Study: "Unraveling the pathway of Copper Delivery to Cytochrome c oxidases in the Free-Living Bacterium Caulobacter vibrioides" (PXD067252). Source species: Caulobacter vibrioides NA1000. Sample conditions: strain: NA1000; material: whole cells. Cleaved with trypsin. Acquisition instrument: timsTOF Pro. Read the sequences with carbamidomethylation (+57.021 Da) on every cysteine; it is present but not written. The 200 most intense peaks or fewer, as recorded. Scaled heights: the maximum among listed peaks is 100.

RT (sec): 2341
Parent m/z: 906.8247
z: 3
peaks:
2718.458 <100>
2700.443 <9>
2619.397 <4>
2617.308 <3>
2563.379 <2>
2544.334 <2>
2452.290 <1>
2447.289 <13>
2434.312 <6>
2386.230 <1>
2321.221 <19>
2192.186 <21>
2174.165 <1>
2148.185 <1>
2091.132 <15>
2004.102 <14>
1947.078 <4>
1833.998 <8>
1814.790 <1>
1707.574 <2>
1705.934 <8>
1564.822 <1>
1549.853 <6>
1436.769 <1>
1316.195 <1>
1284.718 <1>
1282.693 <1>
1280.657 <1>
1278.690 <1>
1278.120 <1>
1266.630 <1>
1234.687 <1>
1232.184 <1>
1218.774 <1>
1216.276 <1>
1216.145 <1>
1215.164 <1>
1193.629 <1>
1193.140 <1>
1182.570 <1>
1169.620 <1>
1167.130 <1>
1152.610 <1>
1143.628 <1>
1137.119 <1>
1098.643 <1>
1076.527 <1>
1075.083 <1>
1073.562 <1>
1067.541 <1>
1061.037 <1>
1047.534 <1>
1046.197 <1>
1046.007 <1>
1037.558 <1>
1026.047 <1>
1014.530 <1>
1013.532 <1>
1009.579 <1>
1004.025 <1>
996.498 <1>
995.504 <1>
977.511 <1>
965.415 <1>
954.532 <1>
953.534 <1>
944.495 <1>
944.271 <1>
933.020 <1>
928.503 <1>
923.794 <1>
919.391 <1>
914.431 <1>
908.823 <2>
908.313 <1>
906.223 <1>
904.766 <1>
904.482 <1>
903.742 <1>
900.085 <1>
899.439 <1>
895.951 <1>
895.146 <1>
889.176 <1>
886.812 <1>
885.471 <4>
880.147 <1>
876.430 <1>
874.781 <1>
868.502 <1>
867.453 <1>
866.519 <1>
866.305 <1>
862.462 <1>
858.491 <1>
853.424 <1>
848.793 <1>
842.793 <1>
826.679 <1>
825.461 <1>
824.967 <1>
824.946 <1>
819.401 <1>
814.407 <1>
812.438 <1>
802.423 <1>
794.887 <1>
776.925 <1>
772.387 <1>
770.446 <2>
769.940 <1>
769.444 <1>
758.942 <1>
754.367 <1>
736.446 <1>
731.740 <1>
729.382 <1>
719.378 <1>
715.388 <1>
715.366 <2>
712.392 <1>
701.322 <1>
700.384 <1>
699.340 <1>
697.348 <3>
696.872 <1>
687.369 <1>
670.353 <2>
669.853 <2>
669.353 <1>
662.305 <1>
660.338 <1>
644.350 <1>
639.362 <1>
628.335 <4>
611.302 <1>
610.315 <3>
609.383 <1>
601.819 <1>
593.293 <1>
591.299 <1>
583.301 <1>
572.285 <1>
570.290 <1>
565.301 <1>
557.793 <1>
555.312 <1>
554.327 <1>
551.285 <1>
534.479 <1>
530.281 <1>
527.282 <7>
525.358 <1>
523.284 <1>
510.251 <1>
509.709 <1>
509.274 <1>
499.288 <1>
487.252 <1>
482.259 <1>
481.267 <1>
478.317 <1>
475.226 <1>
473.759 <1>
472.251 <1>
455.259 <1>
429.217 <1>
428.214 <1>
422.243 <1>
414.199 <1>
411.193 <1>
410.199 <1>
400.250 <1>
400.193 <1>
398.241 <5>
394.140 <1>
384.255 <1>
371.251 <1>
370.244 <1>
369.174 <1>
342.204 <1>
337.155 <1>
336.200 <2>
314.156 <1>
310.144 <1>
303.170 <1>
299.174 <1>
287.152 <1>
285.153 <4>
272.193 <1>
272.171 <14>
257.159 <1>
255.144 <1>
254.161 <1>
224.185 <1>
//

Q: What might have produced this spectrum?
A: VGQLETSGLQGVIVRPGNVLEGGADPR [confident]

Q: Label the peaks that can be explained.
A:
- y2, 272.171
- y6, 572.285
- y7, 701.322
- y8, 814.407
- y12++, 591.299
- y13++, 669.353
- y14, 1436.769
- y15, 1549.853
- y16++, 824.967
- y17, 1705.934
- y18, 1833.998
- y19, 1947.078
- y20, 2004.102
- y21, 2091.132
- y22, 2192.186
- y23, 2321.221
- y24, 2434.312
- y26, 2619.397
- b3, 285.153
- b4, 398.241
- b5, 527.282
- b6, 628.335
- b7, 715.366
- b8, 772.387
- b9, 885.471
- b10, 1013.532
- b12, 1169.620
- b13, 1282.693
- b15++, 769.444
- b20++, 1009.579
- b25, 2447.289
- b26, 2544.334
- y2-H2O, 254.161
- y2-NH3, 255.144
- y13-H2O++, 660.338
- y21-NH3++, 1037.558
- y22-H2O, 2174.165
- b5-H2O, 509.274
- b5-NH3, 510.251
- b6-H2O, 610.315
- b6-NH3, 611.302
- b7-H2O, 697.348
- b8-H2O, 754.367
- b9-H2O, 867.453
- b10-H2O, 995.504
- b12-NH3, 1152.610
- b25-H2O++, 1215.164
- a3, 257.159
- a4, 370.244
- a5, 499.288
- a7, 687.369
- precursor, 2718.458
- int. GQL, 299.174
- int. VLE, 342.204
- int. GQLE, 428.214
- y13++ M+1, 669.853
- y13++ M+2, 670.353
- b15++ M+1, 769.940
- y16++ M+1, 825.461
- b10 M+1, 1014.530

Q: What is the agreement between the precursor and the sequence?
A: Expected m/z 906.8226; deviation +2.3 ppm.